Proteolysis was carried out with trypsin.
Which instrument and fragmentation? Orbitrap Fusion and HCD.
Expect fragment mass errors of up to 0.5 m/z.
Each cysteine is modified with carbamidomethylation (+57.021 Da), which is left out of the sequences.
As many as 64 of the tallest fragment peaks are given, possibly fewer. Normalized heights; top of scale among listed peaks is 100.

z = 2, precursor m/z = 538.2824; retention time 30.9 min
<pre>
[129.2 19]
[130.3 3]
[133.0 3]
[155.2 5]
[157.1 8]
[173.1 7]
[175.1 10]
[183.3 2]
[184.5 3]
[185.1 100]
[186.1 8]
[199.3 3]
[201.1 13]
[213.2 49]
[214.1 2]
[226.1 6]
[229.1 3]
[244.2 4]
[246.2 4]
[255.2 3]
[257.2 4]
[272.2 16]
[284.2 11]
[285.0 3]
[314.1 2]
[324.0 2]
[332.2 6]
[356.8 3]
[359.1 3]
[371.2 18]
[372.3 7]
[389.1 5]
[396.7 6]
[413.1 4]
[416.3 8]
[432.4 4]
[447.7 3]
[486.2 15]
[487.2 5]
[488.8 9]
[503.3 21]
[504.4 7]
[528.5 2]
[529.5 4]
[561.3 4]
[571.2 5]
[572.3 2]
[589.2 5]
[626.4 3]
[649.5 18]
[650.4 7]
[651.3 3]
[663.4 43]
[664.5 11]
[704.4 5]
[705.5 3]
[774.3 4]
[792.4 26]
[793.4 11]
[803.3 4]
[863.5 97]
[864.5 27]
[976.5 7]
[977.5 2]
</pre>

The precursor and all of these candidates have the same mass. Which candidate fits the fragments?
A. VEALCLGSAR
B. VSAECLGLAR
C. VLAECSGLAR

VLAECSGLAR, candidate C.

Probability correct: 99%
Fragment annotation: y1-H2O = 157.1, y1 = 175.1, a2 = 185.1, b2 = 213.2, y2-NH3 = 229.1, y2 = 246.2, b3 = 284.2, y6^2 = 332.2, y7^2 = 396.7, y4 = 416.3, y5-NH3 = 486.2, y5-NH3+i = 487.2, y9^2 = 488.8, y5 = 503.3, y5+i = 504.4, y6 = 663.4, y6+i = 664.5, y7-H2O = 774.3, y7 = 792.4, y7+i = 793.4, y8 = 863.5, y8+i = 864.5, y9 = 976.5, y9+i = 977.5